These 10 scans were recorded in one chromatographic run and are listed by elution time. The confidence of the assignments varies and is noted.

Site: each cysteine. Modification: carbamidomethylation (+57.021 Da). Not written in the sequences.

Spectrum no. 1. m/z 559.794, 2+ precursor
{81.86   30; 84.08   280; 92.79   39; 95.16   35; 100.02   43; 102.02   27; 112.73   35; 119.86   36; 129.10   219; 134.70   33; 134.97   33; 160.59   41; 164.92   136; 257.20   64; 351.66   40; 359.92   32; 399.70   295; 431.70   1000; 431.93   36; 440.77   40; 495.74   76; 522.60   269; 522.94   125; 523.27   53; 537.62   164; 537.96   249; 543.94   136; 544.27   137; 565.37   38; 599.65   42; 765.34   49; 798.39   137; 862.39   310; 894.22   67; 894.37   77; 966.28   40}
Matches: {"KKPPM(ox)NSMR(me)": 0.45, "KKPPMNSM(ox)R(me)": 0.45}
Fragment assignments (first sequence):
ion	m/z
y7(2+)	431.70
y7	862.39
y7-CH4SO(2+)	399.70
imm K-NH3	84.08
y7-CH4SO	798.39
y8(2+)	495.74
b2	257.20
y6	765.34

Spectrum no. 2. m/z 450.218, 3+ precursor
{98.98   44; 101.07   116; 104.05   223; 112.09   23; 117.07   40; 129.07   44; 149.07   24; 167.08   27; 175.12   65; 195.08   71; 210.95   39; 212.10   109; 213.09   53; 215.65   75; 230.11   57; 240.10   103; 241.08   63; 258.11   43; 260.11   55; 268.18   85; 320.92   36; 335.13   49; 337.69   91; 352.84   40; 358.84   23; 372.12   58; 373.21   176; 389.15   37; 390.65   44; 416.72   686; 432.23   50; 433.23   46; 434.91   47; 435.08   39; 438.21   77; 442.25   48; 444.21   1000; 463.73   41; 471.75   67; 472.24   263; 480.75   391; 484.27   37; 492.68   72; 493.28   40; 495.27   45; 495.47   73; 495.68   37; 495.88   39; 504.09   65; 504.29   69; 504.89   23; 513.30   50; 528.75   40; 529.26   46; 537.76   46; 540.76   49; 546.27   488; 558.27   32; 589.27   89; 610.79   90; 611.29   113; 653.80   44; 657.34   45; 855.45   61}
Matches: {"QEMQSAGSQR(me)GR": 0.98}
Fragment assignments:
ion	m/z
parent-H2O(3+)	444.21
y8(2+)	416.72
y10(2+)	546.27
y9(2+)	480.75
y9-NH3(2+)	472.24
imm M	104.05
y7(2+)	373.21
a1	101.07
y11(2+) iso1	611.29
b2-H2O	240.10
y6(2+)	337.69
y11(2+)	610.79
y9-H2O(2+)	471.75
y1	175.12
b2-NH3	241.08
b3-NH3	372.12
a2	230.11
internal-MQ	260.11
y10-NH3(2+)	537.76
y6-NH3	657.34
internal-AG	129.07
b2	258.11
b3	389.15
imm R-NH3	112.09

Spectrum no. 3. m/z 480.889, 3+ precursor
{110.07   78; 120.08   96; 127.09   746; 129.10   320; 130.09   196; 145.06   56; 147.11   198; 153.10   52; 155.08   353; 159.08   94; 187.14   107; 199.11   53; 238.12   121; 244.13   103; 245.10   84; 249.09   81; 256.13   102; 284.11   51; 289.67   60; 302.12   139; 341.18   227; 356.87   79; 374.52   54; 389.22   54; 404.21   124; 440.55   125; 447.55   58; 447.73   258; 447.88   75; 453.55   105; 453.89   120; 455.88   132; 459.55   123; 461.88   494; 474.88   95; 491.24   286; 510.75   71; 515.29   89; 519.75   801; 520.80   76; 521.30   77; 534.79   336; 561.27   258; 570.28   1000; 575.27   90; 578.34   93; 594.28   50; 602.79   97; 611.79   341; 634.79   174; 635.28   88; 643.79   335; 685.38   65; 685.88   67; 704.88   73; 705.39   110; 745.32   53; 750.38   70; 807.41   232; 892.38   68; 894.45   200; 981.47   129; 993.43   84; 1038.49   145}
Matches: {"GPM(ox)TGSSGGDR(me)GGFK": 0.99}
Fragment assignments:
ion	m/z
y12(2+)	570.28
y11(2+)	519.75
a2	127.09
y14(3+)	461.88
b2	155.08
y13-CH4SO(2+)	611.79
y13(2+)	643.79
y1-H2O	129.10
y10(2+)	491.24
y9(2+)	447.73
y12-H2O(2+)	561.27
y8	807.41
y9	894.45
y1	147.11
y1-NH3	130.09
y13-H2O(2+)	634.79
y11	1038.49
b3	302.12
y10	981.47
y8(2+)	404.21
parent-CH4SO(3+)	459.55
b3-CH4SO	238.12
imm F	120.08
internal-TG	159.08
y5	578.34
y13-NH3(2+)	635.28
internal-PM(ox)	245.10
internal-M(ox)T	249.09
y11-H2O(2+)	510.75
y7	750.38
y5(2+)	289.67
internal-GS	145.06
b3-H2O	284.11

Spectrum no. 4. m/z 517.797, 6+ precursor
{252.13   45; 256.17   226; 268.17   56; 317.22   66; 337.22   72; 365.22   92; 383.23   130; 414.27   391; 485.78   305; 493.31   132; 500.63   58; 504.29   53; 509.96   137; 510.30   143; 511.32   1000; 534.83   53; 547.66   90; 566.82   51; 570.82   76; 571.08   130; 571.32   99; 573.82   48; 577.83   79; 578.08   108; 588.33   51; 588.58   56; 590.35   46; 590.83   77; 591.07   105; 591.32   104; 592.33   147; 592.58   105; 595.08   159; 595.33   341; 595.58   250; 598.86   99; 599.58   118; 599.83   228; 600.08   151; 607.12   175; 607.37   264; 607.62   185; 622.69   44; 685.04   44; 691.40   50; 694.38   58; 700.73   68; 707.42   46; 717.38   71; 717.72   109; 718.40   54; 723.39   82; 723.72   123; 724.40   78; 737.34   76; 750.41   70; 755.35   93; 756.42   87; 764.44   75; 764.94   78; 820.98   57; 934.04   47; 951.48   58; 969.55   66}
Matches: {"KVTLTR(me)GGLQQPPHLPAGPHAHSPVPPGIK": 0.80, "K(me)VTLTRGGLQQPPHLPAGPHAHSPVPPGIK": 0.10}
Fragment assignments (first sequence):
ion	m/z
y5	511.32
y4	414.27
y5(2+)	256.17
b14(3+) iso1	510.30
b14(3+)	509.96
b11(2+)	598.86
internal-PPGI	365.22
b15(3+)	547.66
b14(2+) iso1	764.94
b21(3+)	724.40
b14(2+)	764.44
b20(3+)	700.73
y3	317.22
b15(2+)	820.98
internal-PGI	268.17
b10(2+)	534.83
b11-NH3(2+)	590.35
internal-PPG	252.13
b18(3+)	622.69

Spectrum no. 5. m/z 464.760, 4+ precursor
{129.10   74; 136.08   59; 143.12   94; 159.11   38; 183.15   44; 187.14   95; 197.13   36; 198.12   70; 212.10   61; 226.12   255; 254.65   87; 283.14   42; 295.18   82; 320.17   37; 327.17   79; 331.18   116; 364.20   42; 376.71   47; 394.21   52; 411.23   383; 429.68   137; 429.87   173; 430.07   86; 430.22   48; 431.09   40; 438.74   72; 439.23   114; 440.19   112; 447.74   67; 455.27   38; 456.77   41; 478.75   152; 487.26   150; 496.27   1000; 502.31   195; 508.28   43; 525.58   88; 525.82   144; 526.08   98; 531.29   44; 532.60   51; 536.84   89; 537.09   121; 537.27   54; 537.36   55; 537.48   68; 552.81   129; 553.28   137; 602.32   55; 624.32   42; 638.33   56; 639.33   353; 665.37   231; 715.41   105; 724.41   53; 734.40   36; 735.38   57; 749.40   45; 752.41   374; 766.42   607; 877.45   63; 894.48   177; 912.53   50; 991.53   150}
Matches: {"KAPGGPMLLPQTYGAR(me)GK": 0.98}
Fragment assignments:
ion	m/z
y9(2+)	496.27
y7	766.42
b5	411.23
b8	752.41
b7	639.33
internal-PQ	226.12
y6	665.37
y5	502.31
y8	894.48
y9-H2O(2+)	487.26
y9	991.53
internal-PGGPML	553.28
y10(2+)	552.81
y9(3+)	331.18
y8-NH3(2+)	439.23
internal-PGGPM	440.19
b6(2+)	254.65
internal-PQT	327.17
y1-H2O	129.10
y8-H2O(2+)	438.74
internal-PQ-CO	198.12
y8(2+)	447.74
y8-NH3	877.45
internal-PGG	212.10
imm Y	136.08
b8-NH3	735.38
a8	724.41
b5-NH3	394.21
b8(2+)	376.71
y7-NH3	749.40
b6	508.28
internal-APGG	283.14
internal-PMLL	455.27
b7(2+)	320.17
b8-H2O	734.40

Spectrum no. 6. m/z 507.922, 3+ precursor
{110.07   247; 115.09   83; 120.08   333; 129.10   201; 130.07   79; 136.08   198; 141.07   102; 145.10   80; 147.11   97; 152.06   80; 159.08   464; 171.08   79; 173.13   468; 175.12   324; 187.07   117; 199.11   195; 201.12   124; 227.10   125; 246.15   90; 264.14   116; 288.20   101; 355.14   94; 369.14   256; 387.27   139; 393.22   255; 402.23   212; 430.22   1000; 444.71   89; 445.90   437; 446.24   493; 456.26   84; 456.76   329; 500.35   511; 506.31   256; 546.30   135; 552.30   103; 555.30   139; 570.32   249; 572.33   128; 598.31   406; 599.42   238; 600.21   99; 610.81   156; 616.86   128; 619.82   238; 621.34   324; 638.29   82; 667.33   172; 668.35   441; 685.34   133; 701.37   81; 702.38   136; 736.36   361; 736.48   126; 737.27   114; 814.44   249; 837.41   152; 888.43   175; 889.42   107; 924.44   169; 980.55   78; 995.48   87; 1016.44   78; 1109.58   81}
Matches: {"R(me)GMAPASTDDLFAR": 0.99}
Fragment assignments:
ion	m/z
b4	430.22
b6	598.31
y6	736.36
imm F	120.08
y1	175.12
y5	621.34
y4	506.31
y3	393.22
a6	570.32
a4	402.23
b7-H2O	667.33
y8	924.44
y7	837.41
b7	685.34
b5(2+)	264.14
y2	246.15
y9	995.48
b10	1016.44

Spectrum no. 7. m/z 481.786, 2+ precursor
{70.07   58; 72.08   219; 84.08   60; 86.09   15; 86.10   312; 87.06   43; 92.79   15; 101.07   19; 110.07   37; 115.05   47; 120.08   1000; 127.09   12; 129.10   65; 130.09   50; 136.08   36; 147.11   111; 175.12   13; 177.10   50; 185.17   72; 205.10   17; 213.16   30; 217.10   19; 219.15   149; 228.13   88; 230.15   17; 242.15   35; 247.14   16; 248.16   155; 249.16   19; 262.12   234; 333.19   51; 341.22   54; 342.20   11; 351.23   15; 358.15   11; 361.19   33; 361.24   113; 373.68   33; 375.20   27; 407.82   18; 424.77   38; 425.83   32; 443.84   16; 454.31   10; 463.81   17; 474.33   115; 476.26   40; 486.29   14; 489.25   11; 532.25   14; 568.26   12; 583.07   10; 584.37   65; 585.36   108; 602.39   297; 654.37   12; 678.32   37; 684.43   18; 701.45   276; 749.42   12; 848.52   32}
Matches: {"GGFVQILTK": 0.99}
Fragment assignments:
ion	m/z
imm F	120.08
imm L/I	86.10
y5	602.39
y6	701.45
b3	262.12
imm V	72.08
y2	248.16
internal-FV-CO	219.15
y4	474.33
y3	361.24
y1	147.11
y5-NH3	585.36
internal-VQ	228.13
y1-H2O	129.10
y5-H2O	584.37
imm K-NH3	84.08
internal-VQI	341.22
a4	333.19
y1-NH3	130.09
internal-GF-CO	177.10
b2	115.05
a2	87.06
y7(2+)	424.77
internal-QI	242.15
b4	361.19
y7	848.52
internal-FVQ	375.20
imm Q	101.07
y6-NH3	684.43
internal-GF	205.10
y2-H2O	230.15
internal-FV	247.14
y6(2+)	351.23
b5	489.25

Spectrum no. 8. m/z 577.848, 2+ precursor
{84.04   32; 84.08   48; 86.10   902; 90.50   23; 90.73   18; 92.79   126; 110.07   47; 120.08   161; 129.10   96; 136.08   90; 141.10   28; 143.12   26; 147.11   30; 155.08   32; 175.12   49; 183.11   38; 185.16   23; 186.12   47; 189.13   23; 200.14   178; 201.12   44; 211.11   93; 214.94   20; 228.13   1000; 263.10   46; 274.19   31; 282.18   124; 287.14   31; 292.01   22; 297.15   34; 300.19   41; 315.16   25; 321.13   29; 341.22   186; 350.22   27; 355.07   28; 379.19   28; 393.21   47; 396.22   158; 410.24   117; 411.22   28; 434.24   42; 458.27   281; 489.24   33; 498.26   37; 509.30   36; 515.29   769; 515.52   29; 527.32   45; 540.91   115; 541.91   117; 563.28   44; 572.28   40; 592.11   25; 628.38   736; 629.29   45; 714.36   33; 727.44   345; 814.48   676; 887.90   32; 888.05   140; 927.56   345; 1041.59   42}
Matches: {"INLSVLGPATR(me)": 0.99}
Fragment assignments:
ion	m/z
b2	228.13
imm L/I	86.10
y5	515.29
y6	628.38
y8	814.48
y9	927.56
y7	727.44
y4	458.27
b3	341.22
a2	200.14
internal-LSV-H2O	282.18
b4-H2O	410.24
b2-NH3	211.11
b5	527.32
internal-LS	201.12
internal-LSV	300.19
internal-LS-H2O	183.11
y5-NH3	498.26
b5-H2O	509.30
internal-NLS-H2O	297.15
internal-GP	155.08
b4-NH3	411.22
internal-NLS	315.16
y1	189.13

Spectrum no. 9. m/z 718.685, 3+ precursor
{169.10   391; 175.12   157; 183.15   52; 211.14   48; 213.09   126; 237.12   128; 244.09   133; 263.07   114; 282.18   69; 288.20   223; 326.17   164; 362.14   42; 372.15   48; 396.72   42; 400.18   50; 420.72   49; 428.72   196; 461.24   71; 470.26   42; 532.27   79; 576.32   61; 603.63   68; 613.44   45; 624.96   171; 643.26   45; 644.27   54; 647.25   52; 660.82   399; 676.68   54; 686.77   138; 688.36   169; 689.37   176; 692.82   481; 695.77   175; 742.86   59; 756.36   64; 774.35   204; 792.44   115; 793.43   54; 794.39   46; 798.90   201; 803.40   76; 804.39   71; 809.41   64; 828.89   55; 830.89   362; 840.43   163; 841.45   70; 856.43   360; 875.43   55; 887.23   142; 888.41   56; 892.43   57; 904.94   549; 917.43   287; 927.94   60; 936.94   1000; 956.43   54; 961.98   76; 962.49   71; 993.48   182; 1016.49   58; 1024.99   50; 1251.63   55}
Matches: {"APLPDLYPFGTM(ox)R(me)GGGFGDR": 0.90}
Fragment assignments:
ion	m/z
y17(2+)	936.94
y17-CH4SO(2+)	904.94
y13(2+)	692.82
y13-CH4SO(2+)	660.82
b2	169.10
y15(2+)	830.89
y14(2+)	774.35
y15-CH4SO(2+)	798.90
y18(2+)	993.48
y17(3+)	624.96
internal-LPD	326.17
y1	175.12
b3	282.18
y17-H2O(2+)	927.94
y16(2+)	888.41

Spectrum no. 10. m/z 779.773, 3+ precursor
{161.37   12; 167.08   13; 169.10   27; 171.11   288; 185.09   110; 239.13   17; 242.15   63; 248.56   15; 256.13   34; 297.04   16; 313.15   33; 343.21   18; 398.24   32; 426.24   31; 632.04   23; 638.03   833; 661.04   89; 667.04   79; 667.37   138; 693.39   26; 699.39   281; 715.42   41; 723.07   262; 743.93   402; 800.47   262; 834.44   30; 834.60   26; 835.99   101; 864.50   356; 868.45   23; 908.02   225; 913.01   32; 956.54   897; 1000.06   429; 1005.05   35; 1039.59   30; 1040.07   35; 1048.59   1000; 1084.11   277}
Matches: {"AVAPSPSGAIGGLLEQFAR(me)GVGLR": 0.80, "AVAPSPSGAIGGLLEQFARGVGLR(me)": 0.10}
Fragment assignments (first sequence):
ion	m/z
y21(2+)	1048.59
y19(2+)	956.54
y20(2+)	1000.06
y14(2+)	743.93
y17(2+)	864.50
b2	171.11
y21(3+)	699.39
y22(2+)	1084.11
y15(2+)	800.47
y22(3+)	723.07
y18(2+)	908.02
internal-PS	185.09
y16(2+)	835.99
b3	242.15
y13(2+)	715.42
y21-NH3(2+)	1040.07
internal-APS	256.13
internal-PSGA	313.15
a5	398.24
b5	426.24
y21-H2O(2+)	1039.59
internal-AP	169.10
internal-PS-H2O	167.08

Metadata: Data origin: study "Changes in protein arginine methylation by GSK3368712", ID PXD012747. Species of origin: Homo sapiens. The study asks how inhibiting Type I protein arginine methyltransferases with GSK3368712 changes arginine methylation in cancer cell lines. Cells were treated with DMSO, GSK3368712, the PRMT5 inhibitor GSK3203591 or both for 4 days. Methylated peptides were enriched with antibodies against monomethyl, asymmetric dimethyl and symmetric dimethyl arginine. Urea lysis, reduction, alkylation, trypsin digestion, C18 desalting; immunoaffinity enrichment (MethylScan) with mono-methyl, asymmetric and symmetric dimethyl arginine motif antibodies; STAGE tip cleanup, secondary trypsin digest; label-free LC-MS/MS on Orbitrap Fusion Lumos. The protein sample was treated with trypsin for digestion. The method of fragmentation was HCD.